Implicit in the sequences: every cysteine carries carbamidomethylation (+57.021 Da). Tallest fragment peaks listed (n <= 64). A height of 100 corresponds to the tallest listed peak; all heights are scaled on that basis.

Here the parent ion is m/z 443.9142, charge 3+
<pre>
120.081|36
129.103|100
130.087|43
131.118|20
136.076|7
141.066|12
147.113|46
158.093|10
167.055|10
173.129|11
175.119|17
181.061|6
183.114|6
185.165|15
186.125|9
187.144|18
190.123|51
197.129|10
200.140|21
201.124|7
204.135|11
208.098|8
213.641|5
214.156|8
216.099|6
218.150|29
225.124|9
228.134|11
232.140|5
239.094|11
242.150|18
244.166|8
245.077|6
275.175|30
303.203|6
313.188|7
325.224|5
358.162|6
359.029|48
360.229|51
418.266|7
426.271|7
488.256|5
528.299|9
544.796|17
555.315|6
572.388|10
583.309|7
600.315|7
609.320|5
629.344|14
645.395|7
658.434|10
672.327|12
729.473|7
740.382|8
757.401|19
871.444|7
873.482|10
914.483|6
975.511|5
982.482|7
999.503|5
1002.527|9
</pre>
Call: IQLFRPDQNAK
Match probability: 99%
Calculated mass: 1328.7201 Da | Mass error: +0.5 ppm | Bond coverage: 5 of 10 | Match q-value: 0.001 | Precursor neutral mass: 1328.721 Da | Residues the ladder does not order: I1-Q2, F4-R5, P6-N9
Peak assignments: {"F immonium": 120.081, "y1-H2O+": 129.103, "y1-NH3+": 130.087, "y1+": 147.113, "y2-H2O+": 200.140, "y2-NH3+": 201.124, "a2+": 214.156, "y2+": 218.150, "b2-NH3+": 225.124, "b2+": 242.150, "y8++": 488.256, "y9++": 544.796, "b10-H2O++": 583.309, "y10-NH3++": 600.315, "y6+": 672.327, "y8+": 975.511}

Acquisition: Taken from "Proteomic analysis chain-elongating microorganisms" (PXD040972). Sample details: organism: Clostridium kluyveri-dominated enrichment culture; material: cell pellet; medium: mineral medium. The peptides come from proteins digested with trypsin. Instrument and fragmentation method: Q Exactive, HCD.